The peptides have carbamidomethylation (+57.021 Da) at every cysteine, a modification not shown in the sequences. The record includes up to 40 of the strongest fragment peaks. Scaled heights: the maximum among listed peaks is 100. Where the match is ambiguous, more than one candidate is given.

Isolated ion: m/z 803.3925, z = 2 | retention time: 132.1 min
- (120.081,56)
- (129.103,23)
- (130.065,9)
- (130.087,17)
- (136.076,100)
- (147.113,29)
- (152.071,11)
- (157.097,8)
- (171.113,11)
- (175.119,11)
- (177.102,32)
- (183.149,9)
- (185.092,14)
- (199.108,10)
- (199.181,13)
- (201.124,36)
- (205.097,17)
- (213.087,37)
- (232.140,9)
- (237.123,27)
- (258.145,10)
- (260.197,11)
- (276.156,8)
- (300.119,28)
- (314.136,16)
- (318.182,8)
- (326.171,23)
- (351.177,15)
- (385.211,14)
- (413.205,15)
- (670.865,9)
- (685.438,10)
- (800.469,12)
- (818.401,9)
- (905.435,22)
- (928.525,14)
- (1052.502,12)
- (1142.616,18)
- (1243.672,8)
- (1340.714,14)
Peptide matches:
1. DIPDLFSGNNSADLK (confidence 85%)
2. none of these (confidence 15%)
Modifications: none
Elemental formula: C69H108N18O26
Calculated mass: 1604.7682 Da
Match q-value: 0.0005
Protein match: Intron-binding protein aquarius (emb-4, Q9U1Q7)
Position in protein: 980-994
Precursor neutral mass: 1604.770 Da
Peak annotations:
* 120.081 = Imm-F
* 129.103 = y1-H2O
* 130.087 = y1-NH3
* 147.113 = y1
* 201.124 = a2
* 260.197 = y2
* 326.171 = b3
* 818.401 = y8
* 905.435 = y9
* 1052.502 = y10

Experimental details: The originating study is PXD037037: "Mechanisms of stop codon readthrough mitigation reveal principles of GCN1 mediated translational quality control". The study covers Caenorhabditis elegans and Homo sapiens. For digestion, trypsin was used. MS/MS on Q Exactive HF, fragmentation by HCD.